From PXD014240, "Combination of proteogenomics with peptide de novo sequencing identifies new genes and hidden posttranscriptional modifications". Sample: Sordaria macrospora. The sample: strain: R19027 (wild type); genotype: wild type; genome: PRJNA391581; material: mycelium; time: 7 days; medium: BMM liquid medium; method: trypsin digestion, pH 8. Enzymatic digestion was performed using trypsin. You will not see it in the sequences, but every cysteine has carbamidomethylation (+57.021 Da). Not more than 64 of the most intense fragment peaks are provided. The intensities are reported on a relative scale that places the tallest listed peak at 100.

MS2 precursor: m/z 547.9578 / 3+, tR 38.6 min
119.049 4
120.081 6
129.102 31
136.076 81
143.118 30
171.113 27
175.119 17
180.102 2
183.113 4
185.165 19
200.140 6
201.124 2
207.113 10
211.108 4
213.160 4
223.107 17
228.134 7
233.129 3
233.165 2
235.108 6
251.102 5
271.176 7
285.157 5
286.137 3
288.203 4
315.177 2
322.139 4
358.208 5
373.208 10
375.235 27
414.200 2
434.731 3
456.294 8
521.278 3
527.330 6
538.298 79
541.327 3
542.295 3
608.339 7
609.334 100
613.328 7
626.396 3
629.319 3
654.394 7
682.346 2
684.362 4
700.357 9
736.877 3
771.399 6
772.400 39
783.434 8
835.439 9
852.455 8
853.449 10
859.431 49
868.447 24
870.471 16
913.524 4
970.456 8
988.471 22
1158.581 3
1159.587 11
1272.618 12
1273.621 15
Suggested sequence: VAAKNGLESYAYSLR
Confidence: 99%
Monoisotopic mass: 1640.8522 Da | Mass error: -0.4 ppm | Cleavages seen: 11 of 14 | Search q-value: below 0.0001 | Source protein: Heat shock protein 70 (SMACR_08900, A0A8S8ZGZ7) | Protein's organism: Sordaria macrospora | Neutral mass: 1640.852 Da | Residues whose order the peaks leave open: V1-A2, A3-K4, G6-L7
Annotation:
y1	175.119
y2	288.203
y3	375.235
y4	538.298
y5	609.334
y6	772.400
y7	859.431
y8	988.471
y10	1158.581
y11	1272.618
b2	171.113
b7	654.394
b8	783.434
b9	870.471
y2-NH3	271.176
y3-NH3	358.208
y4-NH3	521.278
y8-H2O	970.456
b9-H2O	852.455
b9-NH3	853.449
a2	143.118
a7	626.396
internal-SL-H2O	183.113
internal-AK	200.140
internal-SL	201.124
internal-YA-CO	207.113
internal-SY-CO	223.107
internal-YA	235.108
internal-SY	251.102
internal-NGL	285.157
internal-SYA	322.139
internal-NGLE	414.200
immonium Y	136.076
y11 M+1	1273.621